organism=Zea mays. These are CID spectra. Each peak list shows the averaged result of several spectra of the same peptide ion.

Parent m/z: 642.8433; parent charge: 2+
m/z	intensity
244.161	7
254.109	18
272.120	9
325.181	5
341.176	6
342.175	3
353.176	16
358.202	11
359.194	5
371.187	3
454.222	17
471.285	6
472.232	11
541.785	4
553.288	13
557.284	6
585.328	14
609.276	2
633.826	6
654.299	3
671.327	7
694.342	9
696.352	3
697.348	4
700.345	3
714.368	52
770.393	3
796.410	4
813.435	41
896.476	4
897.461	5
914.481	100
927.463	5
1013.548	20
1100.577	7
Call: (ac)-AASVTVENLNPK (confident)
Modifications: acetylation on the N-terminus
Elemental formula: C55H93N15O20
Share of listed intensity explained: 92%
Ion assignments:
y(8)	914.481
y(6)	714.368
y(7)	813.435
y(9)	1013.548
b(3)-H2O	254.109
b(5)-H2O	454.222
b(4)-H2O	353.176
y(5)	585.328
b(6)-H2O	553.288
y(3)	358.202
b(5)	472.232
b(3)	272.120
y(2)	244.161
y(10)	1100.577
prec-H2O(2+)	633.826
y(3)-NH3	341.176
y(4)	471.285
y(8)-NH3	897.461
int LNP	325.181
b(9)	927.463
y(6)-NH3	697.348
y(7)-NH3	796.410
y(10)-H2O(2+)	541.785
y(8)-H2O	896.476
b(4)	371.187
y(6)-H2O	696.352
int NLN	342.175
b(7)	700.345